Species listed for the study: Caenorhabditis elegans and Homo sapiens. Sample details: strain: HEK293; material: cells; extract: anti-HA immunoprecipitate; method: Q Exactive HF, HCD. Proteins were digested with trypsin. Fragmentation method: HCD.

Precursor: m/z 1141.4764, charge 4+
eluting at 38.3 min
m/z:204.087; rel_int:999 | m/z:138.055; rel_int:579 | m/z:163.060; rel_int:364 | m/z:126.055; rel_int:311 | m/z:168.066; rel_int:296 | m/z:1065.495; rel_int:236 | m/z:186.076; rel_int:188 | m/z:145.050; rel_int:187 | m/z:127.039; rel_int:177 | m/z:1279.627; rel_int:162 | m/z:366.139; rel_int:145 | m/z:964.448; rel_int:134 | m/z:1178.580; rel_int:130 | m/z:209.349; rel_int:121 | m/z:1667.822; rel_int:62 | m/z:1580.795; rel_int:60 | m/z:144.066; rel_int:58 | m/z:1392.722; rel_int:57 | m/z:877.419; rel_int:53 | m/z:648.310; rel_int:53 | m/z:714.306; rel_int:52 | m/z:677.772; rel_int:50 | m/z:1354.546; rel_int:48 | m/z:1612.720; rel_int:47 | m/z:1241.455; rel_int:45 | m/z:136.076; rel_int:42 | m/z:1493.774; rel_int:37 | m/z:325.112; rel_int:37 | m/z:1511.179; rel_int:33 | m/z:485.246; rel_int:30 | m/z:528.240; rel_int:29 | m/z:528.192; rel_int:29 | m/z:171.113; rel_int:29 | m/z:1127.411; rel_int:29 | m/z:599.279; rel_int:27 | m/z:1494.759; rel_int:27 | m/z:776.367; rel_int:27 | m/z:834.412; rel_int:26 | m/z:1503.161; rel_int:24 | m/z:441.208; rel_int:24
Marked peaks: {"ox HexNAc": 204.087, "ox HexNAc fragment": 138.055, "ox HexNAc-2H2O": 168.066, "y9": 1065.495, "ox HexNAc-H2O": 186.076, "y11": 1279.627, "ox HexHexNAc": 366.139, "y8": 964.448, "y10": 1178.580, "y15": 1667.822, "y14": 1580.795, "ox HexNAc fragment": 144.066, "y12": 1392.722, "y7": 877.419, "y5": 648.310, "b7": 714.306, "b12": 1354.546, "Y1++": 1612.720, "b11": 1241.455, "Imm-Y": 136.076, "Y0++": 1511.179, "y4": 485.246, "b5": 528.240, "ox Hex2HexNAc": 528.192, "a2": 171.113, "b10": 1127.411, "b6": 599.279, "y6": 776.367, "y15++": 834.412, "b4": 441.208}
Hits:
  TPQNSADC[Methylthio]TYN[Glycan:HexNAc2Hex7]LSSTLTLTSTQYNSHK isolated at M+1: fairly confident
Elemental formula: C183H293N37O93S2; Theoretical neutral mass: 4560.8777 Da; Explained intensity: 74%; Order not shown by the fragments: T1-N4, C8-Y10, S14-T15, N24-K27